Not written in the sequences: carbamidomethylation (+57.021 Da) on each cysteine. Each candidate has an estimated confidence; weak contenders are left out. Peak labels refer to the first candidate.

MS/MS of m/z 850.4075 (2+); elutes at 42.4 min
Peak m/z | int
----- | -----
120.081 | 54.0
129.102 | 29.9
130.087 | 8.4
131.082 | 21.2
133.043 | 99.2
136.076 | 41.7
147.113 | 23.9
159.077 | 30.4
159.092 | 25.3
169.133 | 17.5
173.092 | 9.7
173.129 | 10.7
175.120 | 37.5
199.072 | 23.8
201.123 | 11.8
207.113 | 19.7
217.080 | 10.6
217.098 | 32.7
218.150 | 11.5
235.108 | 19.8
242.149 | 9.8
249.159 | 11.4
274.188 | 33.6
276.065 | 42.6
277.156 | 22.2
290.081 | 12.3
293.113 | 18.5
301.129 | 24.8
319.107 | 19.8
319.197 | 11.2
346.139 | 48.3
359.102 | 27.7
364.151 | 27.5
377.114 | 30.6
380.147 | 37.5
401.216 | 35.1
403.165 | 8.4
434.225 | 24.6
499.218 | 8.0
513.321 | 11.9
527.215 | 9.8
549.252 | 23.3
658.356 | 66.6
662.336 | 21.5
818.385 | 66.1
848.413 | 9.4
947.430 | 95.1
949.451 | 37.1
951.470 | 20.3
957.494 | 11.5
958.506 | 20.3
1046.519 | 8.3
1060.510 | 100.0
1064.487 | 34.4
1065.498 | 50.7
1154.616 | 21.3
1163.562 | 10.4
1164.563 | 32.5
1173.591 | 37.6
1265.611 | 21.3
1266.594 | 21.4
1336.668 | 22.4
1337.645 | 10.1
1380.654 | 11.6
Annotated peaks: 175.120 y1 +R | 274.188 y2 +V | 658.356 y6 | 818.385 y7 +C | 947.430 y8 +E | 1060.510 y9 +L | 1173.591 y10 +L | 1336.668 y11 +Y | 235.108 b2 +FS | 364.151 b3 +E | 527.215 b4 +Y | 217.098 b2-H2O | 346.139 b3-H2O | 207.113 a2 | 499.218 a4 | 131.082 internal SA-CO | 159.077 internal SA | 199.072 internal SE-H2O | 217.080 internal SE | 249.159 internal YL-CO | 277.156 internal YL | 290.081 internal EC | 293.113 internal EY | 380.147 internal SEY | 403.165 internal LEC | 120.081 imm(F) | 133.043 imm(C(cam)) | 136.076 imm(Y)
Proposed sequence: FSEYLLECPSAEVR
Match confidence: 99%
Mods: only the fixed ones
Molecular formula: C75H114N18O25S
Theoretical neutral mass: 1698.7923 Da
Precursor error: +4.8 ppm
Share of listed intensity explained: 57%
Bond coverage: 9 of 13
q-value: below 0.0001
From protein: Ubiquitin carboxyl-terminal hydrolase 9X (Usp9x, P70398)
Position in protein: 2100-2113
Protein's organism: Mus musculus
Measured neutral mass: 1698.800 Da
Order not fixed by the main ion series: F1-S2, P9-E12

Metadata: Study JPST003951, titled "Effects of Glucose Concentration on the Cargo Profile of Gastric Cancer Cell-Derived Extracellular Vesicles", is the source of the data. The material is from Mus musculus. Experimental condition: strain: GAN-KP gastric cancer cells; material: extracellular vesicles from conditioned medium. Digested with trypsin. Instrument: Q Exactive.